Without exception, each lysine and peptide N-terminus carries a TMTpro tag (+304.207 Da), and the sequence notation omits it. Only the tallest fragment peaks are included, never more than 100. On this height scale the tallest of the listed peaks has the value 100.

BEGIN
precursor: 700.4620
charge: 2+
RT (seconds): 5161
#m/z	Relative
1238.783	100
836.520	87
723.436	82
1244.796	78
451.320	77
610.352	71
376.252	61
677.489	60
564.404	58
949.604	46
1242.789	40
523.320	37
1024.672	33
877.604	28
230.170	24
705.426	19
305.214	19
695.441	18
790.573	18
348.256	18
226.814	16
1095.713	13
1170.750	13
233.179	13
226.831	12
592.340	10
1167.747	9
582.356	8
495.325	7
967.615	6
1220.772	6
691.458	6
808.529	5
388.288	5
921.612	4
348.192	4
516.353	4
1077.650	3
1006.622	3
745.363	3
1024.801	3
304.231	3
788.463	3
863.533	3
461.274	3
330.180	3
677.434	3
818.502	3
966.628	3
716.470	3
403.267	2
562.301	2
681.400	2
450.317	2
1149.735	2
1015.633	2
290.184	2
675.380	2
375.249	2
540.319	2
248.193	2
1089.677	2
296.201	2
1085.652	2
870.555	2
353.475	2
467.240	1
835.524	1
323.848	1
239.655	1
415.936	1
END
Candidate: AFSILLK (confidence 0.99)
PTMs: only the fixed ones
Backbone bonds with an ion: 6 of 6
Neutral mass: 1398.909 Da
Peak labels: b5 = 836.520, b4 = 723.436, y1 = 451.320, b3 = 610.352, b1 = 376.252, y3 = 677.489, y2 = 564.404, b6 = 949.604, b2 = 523.320, y6 = 1024.672, y5 = 877.604, b4-H2O = 705.426, intact tag = 305.214, a4 = 695.441, y4 = 790.573, a1 = 348.256, b3-H2O = 592.340, a3 = 582.356, a2 = 495.325, parent-H2O++ = 691.458, a5 = 808.529, a6 = 921.612, internal FSI = 348.192, internal FSIL = 461.274, internal FSI-H2O = 330.180, b5-H2O = 818.502

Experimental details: Digest: trypsin. Spectra from Orbitrap Fusion Lumos.